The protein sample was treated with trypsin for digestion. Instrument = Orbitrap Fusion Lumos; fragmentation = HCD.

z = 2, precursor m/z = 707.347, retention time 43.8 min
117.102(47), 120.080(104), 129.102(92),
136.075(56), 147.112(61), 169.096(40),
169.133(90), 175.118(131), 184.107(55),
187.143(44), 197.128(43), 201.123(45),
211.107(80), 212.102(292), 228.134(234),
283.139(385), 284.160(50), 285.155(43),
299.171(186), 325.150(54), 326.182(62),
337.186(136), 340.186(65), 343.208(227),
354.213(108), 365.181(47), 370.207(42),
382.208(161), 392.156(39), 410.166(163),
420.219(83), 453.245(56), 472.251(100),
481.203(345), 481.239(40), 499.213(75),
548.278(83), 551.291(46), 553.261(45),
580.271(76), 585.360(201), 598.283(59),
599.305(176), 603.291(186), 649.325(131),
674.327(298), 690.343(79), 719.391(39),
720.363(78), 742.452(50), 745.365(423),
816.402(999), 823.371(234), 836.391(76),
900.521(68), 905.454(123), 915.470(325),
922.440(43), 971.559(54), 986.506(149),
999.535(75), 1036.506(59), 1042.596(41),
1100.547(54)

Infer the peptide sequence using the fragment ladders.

The precursor ion (m/z 707.347, charge 2+) has a neutral mass of 1412.679 Da.

Reading from the C-terminal end, the y series starts at water plus a proton (19.018):
y1 175.118: +156.100 = R
y3 343.208: +168.090 = a mass that would fit A + P
y4 472.251: +129.043 = E
y5 603.291: +131.040 = M
y6 674.327: +71.036 = A
y7 745.365: +71.038 = A
y8 816.402: +71.037 = A
y9 915.470: +99.068 = V
y10 986.506: +71.036 = A
y11 1100.547: +114.041 = N
The last y ion falls 313.14 short of MH+, which corresponds to a gap that this step does not resolve

Reading the b ions from the N-terminus, with a proton (1.007) as the start:
b? 499.213: +498.206 = a gap that this step does not resolve
b? 598.283: +99.070 = V

Result: [313.14 Da]NAVAAAME[168.090 Da]R, incomplete where a mass is shown.

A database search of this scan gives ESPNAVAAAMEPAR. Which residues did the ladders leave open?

313.14: ESP, 313.127 by calculation
168.090: PA, 168.090 by calculation
Its calculated mass is 1412.672 Da, and the precursor gives 1412.679.

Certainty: very high, 99%
Identified fragments:
  169.096 internal-PA
  175.118 y1
  184.107 internal-PN-CO
  212.102 internal-PN
  283.139 internal-PNA
  285.155 internal-NAV
  326.182 y3-NH3
  343.208 y3
  382.208 internal-PNAV
  410.166 b4-H2O
  453.245 internal-PNAVA
  472.251 y4
  481.203 b5-H2O
  499.213 b5
  580.271 b6-H2O
  598.283 b6
  599.305 y12²⁺
  603.291 y5
  674.327 y6
  745.365 y7
  816.402 y8
  915.470 y9
  986.506 y10
  1100.547 y11